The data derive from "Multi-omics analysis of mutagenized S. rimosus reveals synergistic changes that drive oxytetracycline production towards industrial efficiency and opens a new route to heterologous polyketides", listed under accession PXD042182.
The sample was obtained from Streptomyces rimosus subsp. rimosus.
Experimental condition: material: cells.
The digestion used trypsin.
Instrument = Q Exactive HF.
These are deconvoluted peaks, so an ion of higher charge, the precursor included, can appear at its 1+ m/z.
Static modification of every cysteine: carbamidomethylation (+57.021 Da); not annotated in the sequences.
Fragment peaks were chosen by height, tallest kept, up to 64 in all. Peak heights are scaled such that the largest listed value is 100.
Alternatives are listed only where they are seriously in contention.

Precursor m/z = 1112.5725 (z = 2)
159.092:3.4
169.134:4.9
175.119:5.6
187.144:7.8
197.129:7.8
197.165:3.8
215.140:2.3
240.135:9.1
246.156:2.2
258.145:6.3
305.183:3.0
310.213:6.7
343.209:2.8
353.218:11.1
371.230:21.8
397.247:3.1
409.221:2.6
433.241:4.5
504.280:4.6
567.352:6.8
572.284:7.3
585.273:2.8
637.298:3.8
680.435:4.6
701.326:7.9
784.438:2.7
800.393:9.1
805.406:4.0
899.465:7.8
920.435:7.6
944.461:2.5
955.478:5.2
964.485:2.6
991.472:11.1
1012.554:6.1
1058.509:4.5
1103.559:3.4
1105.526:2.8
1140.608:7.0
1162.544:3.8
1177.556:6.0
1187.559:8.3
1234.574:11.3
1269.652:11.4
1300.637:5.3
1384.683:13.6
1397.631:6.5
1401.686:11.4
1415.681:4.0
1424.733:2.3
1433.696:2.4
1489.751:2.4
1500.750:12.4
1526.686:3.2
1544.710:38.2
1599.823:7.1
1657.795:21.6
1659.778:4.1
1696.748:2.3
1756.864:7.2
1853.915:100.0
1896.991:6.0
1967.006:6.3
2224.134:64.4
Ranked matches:
  KEIPVICDEQLVVEYYAR: very strong, 99%
Modified residues: only the fixed ones
Elemental formula: C100H158N24O31S
Share of listed intensity explained: 70%
Bonds covered: 16 of 17
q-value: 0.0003
Protein: Small ribosomal subunit protein uS4 (rpsD, A0ABY3ZAN9)
What each peak is: 169.13 (internal-PV-28) | 175.12 (y1) | 197.13 (internal-PV) | 240.14 (b2-18) | 246.16 (y2) | 258.15 (b2) | 310.21 (internal-IPV) | 353.22 (b3-18) | 371.23 (b3) | 409.22 (y3) | 567.35 (b5) | 572.28 (y4) | 585.27 (internal-PVICD) | 680.44 (b6) | 701.33 (y5) | 800.39 (y6) | 899.47 (y7) | 1012.55 (y8) | 1103.56 (precursor-18^2) | 1140.61 (y9) | 1269.65 (y10) | 1384.68 (y11) | 1526.69 (y12-18) | 1544.71 (y12) | 1657.80 (y13) | 1756.86 (y14) | 1853.92 (y15) | 1967.01 (y16) | 2224.13 (precursor)